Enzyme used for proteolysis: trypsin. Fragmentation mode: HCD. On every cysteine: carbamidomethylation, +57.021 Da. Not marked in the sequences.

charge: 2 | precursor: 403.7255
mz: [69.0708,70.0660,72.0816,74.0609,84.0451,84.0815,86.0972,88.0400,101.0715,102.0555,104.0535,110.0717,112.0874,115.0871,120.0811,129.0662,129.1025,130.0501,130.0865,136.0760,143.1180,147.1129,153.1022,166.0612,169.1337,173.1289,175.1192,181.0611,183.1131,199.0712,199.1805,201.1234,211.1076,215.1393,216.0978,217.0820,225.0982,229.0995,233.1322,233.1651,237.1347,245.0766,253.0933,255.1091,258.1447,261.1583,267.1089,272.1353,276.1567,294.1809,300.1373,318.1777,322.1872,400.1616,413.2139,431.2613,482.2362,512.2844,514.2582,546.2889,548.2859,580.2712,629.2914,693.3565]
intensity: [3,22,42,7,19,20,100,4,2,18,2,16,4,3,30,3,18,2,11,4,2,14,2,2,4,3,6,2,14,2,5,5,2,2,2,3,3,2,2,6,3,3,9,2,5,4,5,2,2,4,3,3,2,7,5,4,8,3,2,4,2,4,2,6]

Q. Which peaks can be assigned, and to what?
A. 86.0972 Imm-L/I | 120.0811 Imm-F | 84.0815 Imm-K-NH3 | 129.1025 y1-H2O | 147.1129 y1 | 130.0865 y1-NH3 | 233.1651 a2 | 693.3565 y6 | 88.0400 Imm-D | 431.2613 y4 | 261.1583 b2 | 546.2889 b5 | 318.1777 y3

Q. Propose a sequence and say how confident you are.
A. IFDLGNK
How sure: very strong, 99%
Also possible: -